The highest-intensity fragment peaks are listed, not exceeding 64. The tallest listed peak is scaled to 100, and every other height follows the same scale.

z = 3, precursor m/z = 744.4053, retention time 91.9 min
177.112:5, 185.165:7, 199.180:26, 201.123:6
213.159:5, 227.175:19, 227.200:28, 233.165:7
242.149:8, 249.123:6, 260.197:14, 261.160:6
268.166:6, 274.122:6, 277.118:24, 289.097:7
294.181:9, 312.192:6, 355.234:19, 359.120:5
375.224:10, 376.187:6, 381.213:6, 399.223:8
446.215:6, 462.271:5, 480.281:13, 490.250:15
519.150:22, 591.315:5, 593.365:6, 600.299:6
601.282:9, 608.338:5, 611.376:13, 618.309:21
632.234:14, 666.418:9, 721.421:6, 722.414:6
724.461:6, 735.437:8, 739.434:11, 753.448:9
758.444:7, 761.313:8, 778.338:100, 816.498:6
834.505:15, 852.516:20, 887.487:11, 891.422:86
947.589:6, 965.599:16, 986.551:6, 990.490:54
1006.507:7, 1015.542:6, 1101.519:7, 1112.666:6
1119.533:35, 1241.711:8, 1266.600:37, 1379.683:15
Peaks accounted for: y2 +LK 260.197, y3 +D 375.224, y4 +D 490.250, y5 +Q 618.309, y6 +C[Carbamidomethyl] 778.338, y7 +I 891.422, y7++ 446.215, y8 +V 990.490, y9 +E 1119.533, y10 +F 1266.600, y11 +L 1379.683, b2 +LL 227.175, b3 +Q 355.234, b6 +PTL 666.418, b7 +S 753.448, b8 +V 852.516, b9 +L 965.599, b10 +F 1112.666, b11 +E 1241.711, y5-H2O 600.299, y5-NH3 601.282, y6-NH3 761.313, y9-H2O 1101.519, b7-H2O 735.437, b8-H2O 834.505, b9-H2O 947.589, a2 199.180, internal-VL-CO 185.165, internal-LS 201.123, internal-VL 213.159, internal-LF-CO 233.165, internal-LQ 242.149, internal-FE-CO 249.123, internal-LF 261.160, internal-IC[Carbamidomethyl] 274.122, internal-FE 277.118, internal-C[Carbamidomethyl]Q 289.097, internal-PTL-H2O 294.181, internal-PTL 312.192, internal-QDD 359.120, internal-FEV 376.187, internal-PTLS 399.223, internal-C[Carbamidomethyl]QDD 519.150, internal-PTLSVL 611.376
Interpretation: LLQPTLSVLFEVIC[Carbamidomethyl]QDDLK
Conf.: 99%
Runners-up: none found
Mass error: +1.0 ppm; Share of listed intensity explained: 82%; Backbone bonds with an ion: 14 of 18; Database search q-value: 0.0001; Measured neutral mass: 2230.194 Da

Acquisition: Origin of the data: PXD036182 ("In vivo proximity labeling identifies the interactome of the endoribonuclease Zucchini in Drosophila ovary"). Material from Drosophila melanogaster was analysed. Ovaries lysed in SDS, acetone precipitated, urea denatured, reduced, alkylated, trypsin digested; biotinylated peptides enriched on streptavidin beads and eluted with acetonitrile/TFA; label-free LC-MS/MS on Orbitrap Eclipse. Sample conditions: material: ovary; genotype: transgenic Zucchini-TurboID; treatment: bait: Zucchini-TurboID; extract: streptavidin-enriched biotinylated peptides. Enzyme used for proteolysis: trypsin. The instrument was Orbitrap Eclipse, and the fragmentation method was HCD.